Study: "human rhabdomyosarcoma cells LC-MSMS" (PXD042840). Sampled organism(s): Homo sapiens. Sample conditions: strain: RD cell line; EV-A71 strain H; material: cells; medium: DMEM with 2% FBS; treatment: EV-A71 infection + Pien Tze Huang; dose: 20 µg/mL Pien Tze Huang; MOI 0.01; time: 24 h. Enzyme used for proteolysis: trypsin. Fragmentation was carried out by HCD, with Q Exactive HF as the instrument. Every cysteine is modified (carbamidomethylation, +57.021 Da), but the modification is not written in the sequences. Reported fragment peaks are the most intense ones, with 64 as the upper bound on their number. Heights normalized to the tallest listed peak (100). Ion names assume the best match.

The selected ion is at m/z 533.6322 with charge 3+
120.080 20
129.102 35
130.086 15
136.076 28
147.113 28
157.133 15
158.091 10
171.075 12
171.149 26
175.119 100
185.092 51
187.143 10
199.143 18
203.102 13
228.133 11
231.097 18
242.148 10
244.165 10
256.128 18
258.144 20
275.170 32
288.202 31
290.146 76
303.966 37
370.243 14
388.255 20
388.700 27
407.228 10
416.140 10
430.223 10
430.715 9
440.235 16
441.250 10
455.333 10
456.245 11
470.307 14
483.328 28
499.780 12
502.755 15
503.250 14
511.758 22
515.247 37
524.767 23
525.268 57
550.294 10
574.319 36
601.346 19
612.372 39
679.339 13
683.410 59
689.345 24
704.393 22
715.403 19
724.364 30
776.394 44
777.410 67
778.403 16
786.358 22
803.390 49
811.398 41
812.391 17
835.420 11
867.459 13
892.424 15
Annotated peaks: 147.113 = y1 +K, 275.170 = y2 +Q, 388.255 = y3 +L, 574.319 = y5 +GE, 689.345 = y6 +D, 803.390 = y7 +N, 370.243 = b4, 483.328 = b5 +I, 612.372 = b6 +E, 683.410 = b7 +A, 129.102 = y1-H2O, 130.086 = y1-NH3, 258.144 = y2-NH3, 786.358 = y7-NH3, 455.333 = a5, 242.148 = VAA internal, 416.140 = NDGE internal
Possible peptides: {"KVAAIEALNDGELQK": "99%"}
Mods: none | Calculated mass: 1597.8675 Da | Error: +4.5 ppm | Cleavages seen: 10 of 14 | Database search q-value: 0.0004 | Stretches of unproven order: K1-A4, G11-E12